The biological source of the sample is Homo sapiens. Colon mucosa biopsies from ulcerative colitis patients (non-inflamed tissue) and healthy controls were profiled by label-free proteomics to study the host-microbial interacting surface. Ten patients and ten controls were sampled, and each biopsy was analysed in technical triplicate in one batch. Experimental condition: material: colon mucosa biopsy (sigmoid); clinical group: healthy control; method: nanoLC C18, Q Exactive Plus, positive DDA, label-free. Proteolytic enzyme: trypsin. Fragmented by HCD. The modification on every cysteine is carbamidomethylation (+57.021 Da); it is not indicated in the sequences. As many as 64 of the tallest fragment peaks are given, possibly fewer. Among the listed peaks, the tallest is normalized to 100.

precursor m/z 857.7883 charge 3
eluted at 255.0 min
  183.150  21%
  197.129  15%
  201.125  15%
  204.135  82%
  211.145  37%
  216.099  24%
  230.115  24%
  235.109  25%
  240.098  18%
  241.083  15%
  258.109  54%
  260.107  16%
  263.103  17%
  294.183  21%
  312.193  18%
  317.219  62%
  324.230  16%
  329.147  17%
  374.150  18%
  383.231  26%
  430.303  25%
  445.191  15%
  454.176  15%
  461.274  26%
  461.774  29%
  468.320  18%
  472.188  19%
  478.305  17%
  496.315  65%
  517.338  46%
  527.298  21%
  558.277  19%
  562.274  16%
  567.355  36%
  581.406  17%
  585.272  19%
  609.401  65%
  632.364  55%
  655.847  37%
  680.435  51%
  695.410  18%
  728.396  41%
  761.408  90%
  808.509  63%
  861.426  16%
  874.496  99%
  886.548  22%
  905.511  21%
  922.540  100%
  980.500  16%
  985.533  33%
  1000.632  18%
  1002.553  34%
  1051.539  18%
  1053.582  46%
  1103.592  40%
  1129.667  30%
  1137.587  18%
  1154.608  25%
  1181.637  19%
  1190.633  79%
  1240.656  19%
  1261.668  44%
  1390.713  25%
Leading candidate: LPLTALAQNMQEASTQLEDSLLGK (strong)
Modifications: none; Chemical formula: C110H187N29O39S; Mass error: +6.6 ppm; Intensity explained: 71%; Source protein: Rho GTPase-activating protein 17 (ARHGAP17, Q68EM7); Position in protein: 69-92; Species: Homo sapiens; Residues whose order the peaks leave open: L1-P2, T4-A5, Q8-N9, G23-K24
Ions assigned: y2 204.135 | y3 317.219 | y4 430.303 | y5 517.338 | y6 632.364 | y7 761.408 | y8 874.496 | y9 1002.553 | y10 1103.592 | y11 1190.633 | y12 1261.668 | y13 1390.713 | b2 211.145 | b3 324.230 | b5 496.315 | b6 609.401 | b7 680.435 | b9 922.540 | b10 1053.582 | b11 1181.637 | y9-NH3 985.533 | b5-H2O 478.305 | b9-NH3 905.511 | a2 183.150 | a5 468.320 | a6 581.406 | int(SL) 201.125 | int(TQ) 230.115 | int(QE-H2O) 240.098 | int(QE) 258.109 | int(MQ) 260.107 | int(PLT-H2O) 294.183 | int(PLT) 312.193 | int(QEA) 329.147 | int(QNM) 374.150 | int(PLTA) 383.231 | int(AQNM) 445.191 | int(PLTALA) 567.355